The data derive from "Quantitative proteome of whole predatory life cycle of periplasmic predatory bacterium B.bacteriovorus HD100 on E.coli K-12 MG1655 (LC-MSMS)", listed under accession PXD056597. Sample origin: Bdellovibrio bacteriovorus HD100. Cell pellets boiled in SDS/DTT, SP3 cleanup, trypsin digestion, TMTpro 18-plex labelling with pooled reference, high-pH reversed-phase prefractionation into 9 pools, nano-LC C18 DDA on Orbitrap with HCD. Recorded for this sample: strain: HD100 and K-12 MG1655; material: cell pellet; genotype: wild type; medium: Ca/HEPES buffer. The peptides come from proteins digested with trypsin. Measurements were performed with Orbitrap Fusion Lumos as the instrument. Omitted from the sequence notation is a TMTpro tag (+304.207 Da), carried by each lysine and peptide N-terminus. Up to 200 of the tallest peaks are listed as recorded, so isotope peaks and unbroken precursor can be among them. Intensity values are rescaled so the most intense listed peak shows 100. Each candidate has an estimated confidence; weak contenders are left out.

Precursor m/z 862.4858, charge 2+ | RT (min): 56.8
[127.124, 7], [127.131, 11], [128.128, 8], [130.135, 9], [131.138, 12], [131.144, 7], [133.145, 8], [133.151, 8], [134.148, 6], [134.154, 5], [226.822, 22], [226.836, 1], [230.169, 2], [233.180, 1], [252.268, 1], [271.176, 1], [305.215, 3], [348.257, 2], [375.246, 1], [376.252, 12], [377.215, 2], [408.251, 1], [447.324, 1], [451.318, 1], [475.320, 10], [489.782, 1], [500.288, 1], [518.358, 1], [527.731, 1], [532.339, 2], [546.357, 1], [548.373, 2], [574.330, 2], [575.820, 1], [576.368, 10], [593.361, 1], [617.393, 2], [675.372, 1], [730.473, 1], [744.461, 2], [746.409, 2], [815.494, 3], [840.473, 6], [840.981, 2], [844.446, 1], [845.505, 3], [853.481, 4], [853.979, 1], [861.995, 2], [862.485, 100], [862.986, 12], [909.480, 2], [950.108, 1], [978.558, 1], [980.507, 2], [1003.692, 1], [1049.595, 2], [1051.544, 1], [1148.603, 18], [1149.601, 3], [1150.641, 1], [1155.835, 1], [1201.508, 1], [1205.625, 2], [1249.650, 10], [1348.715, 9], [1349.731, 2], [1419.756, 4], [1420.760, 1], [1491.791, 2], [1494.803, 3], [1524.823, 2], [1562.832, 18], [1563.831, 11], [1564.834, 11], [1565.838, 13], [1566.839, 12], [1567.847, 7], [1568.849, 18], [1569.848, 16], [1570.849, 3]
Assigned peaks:
574.33,y5
675.37,y6
746.41,y7
909.48,y8
980.51,y9
1051.54,y10
1148.60,y11
1249.65,y12
1348.72,y13
376.25,b1
475.32,b2
576.37,b3
744.46,b5
815.49,b6
978.56,b7
1049.60,b8
1150.64,b9
271.18,y2-17
500.29,y4-17
1419.76,b12-17
348.26,a1
447.32,a2
548.37,a3
853.48,prec-18(2+)
862.49,prec(2+)
305.22,tag ion
127.12,tag reporter
127.13,tag reporter
128.13,tag reporter
130.14,tag reporter
131.14,tag reporter
131.14,tag reporter
133.15,tag reporter
133.15,tag reporter
134.15,tag reporter
134.15,tag reporter
853.98,prec-18(2+) iso1
862.99,prec(2+) iso1
1149.60,y11 iso1
1420.76,b12-17 iso1
What it could be:
  AVTPAAYATGQTLR, probability 0.99
Elemental formula: C70[13C]7H127N19[15N]2O23 | Error: -1.1 ppm | Intensity explained: 62% | Backbone bonds with an ion: 9 of 13 | Taxon: Bdellovibrio bacteriovorus | Order not shown by the fragments: G10-R14